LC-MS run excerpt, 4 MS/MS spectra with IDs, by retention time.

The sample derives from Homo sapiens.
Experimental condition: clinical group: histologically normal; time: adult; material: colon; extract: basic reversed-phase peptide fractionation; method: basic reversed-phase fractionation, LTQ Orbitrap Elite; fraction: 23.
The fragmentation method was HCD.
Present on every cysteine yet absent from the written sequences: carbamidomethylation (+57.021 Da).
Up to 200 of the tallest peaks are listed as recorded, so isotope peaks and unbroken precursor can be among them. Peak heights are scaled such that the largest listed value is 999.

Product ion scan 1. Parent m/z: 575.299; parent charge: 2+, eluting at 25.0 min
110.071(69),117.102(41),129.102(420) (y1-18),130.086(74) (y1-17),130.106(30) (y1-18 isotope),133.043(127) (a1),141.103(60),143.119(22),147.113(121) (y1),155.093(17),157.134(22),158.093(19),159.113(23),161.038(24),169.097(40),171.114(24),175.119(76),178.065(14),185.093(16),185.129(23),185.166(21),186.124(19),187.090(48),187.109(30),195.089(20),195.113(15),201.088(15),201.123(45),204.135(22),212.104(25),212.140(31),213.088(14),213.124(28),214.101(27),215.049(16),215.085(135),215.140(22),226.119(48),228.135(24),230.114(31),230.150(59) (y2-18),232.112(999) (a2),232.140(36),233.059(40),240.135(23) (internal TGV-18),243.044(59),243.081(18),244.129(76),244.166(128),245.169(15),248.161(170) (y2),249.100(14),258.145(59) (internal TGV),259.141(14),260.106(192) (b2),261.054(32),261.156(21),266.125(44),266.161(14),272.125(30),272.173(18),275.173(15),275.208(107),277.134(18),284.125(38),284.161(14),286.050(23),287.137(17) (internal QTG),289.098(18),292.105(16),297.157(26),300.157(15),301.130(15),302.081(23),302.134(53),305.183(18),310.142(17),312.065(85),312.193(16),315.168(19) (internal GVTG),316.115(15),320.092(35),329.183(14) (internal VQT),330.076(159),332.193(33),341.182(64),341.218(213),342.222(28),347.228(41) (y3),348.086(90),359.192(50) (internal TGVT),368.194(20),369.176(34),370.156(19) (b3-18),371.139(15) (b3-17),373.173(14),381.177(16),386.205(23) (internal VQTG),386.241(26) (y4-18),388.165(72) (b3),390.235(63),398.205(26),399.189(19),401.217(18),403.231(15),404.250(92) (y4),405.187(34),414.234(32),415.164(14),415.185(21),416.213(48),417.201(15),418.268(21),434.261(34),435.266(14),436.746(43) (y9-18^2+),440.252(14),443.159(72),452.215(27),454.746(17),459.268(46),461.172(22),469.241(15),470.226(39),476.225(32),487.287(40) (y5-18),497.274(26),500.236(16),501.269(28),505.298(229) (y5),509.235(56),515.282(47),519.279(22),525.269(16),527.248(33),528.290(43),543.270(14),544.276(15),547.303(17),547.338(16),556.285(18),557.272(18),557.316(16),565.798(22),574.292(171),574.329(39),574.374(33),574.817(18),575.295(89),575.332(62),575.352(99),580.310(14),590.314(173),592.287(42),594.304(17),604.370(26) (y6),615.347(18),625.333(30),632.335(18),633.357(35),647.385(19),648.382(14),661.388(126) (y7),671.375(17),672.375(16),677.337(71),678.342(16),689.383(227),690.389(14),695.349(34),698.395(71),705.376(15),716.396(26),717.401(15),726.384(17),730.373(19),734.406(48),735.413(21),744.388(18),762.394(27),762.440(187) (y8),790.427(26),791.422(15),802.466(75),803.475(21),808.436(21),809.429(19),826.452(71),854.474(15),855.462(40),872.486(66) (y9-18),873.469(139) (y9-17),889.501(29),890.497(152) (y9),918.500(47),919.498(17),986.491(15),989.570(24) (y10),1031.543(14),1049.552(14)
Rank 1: CVQTGVTGVTK (high, 99%)
Molecular formula: C47H84N14O17S | Calculated monoisotopic mass: 1148.5860 Da | Stretches of unproven order: none

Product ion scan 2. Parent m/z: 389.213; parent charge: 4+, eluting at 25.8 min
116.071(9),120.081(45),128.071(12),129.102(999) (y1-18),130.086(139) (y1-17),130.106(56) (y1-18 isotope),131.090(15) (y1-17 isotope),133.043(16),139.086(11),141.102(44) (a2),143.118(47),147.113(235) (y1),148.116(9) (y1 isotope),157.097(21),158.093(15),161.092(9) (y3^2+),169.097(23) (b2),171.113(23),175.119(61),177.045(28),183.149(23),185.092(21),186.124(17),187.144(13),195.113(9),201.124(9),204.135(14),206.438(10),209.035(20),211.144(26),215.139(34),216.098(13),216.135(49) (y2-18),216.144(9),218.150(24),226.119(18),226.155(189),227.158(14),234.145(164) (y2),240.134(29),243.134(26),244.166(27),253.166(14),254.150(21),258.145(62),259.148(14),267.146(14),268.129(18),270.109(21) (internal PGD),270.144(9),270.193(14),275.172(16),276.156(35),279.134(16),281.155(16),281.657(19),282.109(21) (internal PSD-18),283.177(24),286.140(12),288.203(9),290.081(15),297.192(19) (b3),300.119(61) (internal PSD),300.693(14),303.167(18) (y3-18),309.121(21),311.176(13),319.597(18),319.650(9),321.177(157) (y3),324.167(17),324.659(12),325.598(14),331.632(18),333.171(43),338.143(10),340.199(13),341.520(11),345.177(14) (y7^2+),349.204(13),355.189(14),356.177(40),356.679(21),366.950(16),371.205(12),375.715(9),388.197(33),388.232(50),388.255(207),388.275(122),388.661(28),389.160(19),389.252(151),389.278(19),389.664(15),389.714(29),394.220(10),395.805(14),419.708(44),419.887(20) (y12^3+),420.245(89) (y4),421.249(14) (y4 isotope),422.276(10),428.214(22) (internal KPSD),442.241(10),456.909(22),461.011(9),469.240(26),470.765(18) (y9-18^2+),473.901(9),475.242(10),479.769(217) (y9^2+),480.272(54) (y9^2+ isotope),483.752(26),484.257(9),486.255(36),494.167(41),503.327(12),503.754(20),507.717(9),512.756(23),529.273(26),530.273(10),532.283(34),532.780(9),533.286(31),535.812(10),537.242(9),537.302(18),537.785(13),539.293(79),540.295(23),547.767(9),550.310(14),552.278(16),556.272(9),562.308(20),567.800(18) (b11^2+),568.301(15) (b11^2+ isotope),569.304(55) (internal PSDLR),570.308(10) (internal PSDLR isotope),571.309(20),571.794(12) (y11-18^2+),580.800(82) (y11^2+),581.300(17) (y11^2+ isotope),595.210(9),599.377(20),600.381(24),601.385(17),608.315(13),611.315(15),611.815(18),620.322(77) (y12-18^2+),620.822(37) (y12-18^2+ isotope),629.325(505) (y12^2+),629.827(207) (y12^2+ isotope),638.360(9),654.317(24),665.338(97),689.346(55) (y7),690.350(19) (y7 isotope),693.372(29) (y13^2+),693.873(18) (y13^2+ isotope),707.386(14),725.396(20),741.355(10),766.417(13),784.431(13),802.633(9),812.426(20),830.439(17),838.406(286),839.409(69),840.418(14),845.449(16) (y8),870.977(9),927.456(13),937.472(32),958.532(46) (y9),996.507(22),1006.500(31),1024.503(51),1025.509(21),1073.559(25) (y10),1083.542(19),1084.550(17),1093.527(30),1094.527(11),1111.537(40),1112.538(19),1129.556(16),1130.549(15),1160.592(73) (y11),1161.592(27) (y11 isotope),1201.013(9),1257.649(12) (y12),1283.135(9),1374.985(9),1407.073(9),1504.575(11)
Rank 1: APKPSDLRPGDVSSK (high, 99%)
Molecular formula: C66H112N20O23 | Calculated monoisotopic mass: 1552.8209 Da | Stretches of unproven order: A1-P2, P9-D11

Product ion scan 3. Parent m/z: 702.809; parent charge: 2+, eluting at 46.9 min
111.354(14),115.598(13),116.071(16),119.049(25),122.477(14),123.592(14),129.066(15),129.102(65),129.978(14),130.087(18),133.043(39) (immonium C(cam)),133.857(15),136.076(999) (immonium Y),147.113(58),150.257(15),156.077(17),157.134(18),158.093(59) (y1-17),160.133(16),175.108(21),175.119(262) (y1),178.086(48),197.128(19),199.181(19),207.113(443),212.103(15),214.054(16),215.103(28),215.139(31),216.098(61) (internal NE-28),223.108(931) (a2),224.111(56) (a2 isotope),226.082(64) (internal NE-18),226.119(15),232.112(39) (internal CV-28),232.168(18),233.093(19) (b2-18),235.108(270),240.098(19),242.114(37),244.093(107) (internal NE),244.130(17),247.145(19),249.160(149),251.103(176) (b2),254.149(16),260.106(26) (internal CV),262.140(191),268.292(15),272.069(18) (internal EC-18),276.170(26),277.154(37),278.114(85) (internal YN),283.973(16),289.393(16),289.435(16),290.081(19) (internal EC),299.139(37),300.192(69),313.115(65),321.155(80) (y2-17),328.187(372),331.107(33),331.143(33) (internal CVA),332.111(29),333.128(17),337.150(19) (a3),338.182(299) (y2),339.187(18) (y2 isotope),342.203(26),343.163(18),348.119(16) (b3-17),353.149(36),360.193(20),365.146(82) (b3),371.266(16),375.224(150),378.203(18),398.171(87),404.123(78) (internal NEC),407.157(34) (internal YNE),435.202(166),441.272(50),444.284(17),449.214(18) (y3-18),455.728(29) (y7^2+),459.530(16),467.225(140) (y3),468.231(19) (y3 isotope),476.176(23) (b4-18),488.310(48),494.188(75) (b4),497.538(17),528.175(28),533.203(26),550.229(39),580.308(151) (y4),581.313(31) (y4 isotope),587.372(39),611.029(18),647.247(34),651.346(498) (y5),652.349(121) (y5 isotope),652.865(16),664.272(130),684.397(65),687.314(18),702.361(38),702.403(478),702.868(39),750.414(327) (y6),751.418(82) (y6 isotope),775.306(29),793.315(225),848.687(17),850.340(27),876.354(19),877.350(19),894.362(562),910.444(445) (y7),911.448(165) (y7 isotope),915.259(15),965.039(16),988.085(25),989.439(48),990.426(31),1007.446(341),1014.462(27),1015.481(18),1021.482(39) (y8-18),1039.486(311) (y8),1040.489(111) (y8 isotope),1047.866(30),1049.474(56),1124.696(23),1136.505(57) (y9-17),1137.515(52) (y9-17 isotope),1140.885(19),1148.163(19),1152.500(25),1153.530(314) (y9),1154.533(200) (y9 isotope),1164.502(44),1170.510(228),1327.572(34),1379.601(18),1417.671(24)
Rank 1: SYNECVALEYR selected as M+1 (fairly high, 90%)
Molecular formula: C60H90N16O21S | Calculated monoisotopic mass: 1402.6187 Da | Stretches of unproven order: S1-Y2

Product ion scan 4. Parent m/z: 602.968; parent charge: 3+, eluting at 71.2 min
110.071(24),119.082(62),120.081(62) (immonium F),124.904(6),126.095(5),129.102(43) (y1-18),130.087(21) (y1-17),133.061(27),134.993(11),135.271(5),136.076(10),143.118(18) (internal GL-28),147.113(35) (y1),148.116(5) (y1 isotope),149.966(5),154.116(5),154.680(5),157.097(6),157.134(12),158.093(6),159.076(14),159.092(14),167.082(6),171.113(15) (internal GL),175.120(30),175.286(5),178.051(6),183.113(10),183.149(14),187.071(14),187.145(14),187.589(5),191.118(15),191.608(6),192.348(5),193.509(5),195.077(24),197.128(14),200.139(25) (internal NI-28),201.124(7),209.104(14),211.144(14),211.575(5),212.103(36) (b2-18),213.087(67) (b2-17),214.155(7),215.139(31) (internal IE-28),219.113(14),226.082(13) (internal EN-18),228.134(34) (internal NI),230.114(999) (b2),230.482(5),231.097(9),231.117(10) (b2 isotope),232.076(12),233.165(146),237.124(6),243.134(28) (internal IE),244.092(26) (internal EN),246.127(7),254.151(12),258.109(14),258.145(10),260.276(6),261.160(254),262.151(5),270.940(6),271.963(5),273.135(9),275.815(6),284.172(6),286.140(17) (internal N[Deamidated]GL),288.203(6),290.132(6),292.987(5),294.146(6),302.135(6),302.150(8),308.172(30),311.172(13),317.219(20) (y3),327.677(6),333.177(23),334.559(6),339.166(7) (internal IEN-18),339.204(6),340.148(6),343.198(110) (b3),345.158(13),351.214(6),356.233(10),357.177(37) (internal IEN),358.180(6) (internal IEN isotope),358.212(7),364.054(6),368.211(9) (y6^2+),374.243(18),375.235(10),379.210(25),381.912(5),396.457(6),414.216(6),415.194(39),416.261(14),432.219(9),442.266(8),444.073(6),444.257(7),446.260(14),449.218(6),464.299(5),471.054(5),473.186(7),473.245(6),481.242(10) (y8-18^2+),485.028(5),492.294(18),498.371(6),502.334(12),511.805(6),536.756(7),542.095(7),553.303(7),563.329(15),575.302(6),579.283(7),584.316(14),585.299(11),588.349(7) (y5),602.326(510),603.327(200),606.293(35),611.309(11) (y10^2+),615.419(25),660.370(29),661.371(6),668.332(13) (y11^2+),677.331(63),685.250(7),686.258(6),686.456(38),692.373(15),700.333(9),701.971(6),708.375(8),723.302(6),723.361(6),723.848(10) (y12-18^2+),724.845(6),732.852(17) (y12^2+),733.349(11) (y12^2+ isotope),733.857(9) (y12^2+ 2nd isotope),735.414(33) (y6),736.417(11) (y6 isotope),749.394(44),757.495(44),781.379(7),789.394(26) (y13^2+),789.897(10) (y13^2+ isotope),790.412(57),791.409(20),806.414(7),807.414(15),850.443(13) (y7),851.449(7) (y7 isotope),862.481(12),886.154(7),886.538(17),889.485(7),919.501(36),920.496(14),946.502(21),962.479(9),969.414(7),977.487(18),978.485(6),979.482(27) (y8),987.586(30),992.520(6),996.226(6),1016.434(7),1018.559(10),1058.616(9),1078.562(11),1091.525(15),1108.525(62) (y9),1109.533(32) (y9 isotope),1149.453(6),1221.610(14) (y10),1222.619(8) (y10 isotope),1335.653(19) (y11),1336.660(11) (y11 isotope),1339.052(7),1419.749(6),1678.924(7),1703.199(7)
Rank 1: TQIENIEEDFRN[Deamidated]GLK (high, 99%)
Molecular formula: C77H123N21O29 | Calculated monoisotopic mass: 1805.8796 Da | Stretches of unproven order: T1-Q2, R11-N12, G13-L14